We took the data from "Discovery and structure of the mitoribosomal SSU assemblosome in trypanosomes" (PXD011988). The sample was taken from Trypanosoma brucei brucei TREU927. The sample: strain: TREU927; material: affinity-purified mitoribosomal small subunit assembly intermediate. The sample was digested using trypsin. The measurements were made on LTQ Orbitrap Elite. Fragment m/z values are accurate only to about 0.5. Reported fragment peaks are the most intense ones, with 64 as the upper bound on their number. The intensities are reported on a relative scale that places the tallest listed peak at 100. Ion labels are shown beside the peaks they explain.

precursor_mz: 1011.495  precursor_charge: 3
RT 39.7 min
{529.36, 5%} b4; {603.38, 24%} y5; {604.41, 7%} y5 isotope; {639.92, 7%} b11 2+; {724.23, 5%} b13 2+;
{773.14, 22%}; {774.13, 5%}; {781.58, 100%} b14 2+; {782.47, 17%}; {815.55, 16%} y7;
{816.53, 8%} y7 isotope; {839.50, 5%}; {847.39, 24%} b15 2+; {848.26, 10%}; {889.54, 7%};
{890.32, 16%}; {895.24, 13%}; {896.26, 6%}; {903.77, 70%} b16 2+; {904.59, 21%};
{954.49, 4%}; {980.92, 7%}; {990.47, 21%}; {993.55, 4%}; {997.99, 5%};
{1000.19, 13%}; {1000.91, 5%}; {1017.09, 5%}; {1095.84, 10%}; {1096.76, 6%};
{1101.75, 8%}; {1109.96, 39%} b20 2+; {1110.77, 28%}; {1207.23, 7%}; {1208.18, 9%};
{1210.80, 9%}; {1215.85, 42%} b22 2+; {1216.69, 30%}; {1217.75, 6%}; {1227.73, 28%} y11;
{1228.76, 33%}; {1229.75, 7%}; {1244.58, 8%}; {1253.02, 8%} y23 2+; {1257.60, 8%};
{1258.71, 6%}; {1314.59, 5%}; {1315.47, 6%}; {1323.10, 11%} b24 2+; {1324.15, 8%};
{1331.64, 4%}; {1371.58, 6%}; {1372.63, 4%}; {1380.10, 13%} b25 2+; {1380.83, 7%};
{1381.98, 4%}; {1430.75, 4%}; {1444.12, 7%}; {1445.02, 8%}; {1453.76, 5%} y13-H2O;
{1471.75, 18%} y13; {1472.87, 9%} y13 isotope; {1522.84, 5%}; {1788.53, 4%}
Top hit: NREEPARLPTNPADMIPEGEPDTLNQK [90%]
PTMs: none | Monoisotopic mass: 3031.4669 Da | Matched intensity: 50% | From protein: Methyltransferase (Tb11.02.2710, Q385R2) | Residues: 166-192 | Species: Trypanosoma brucei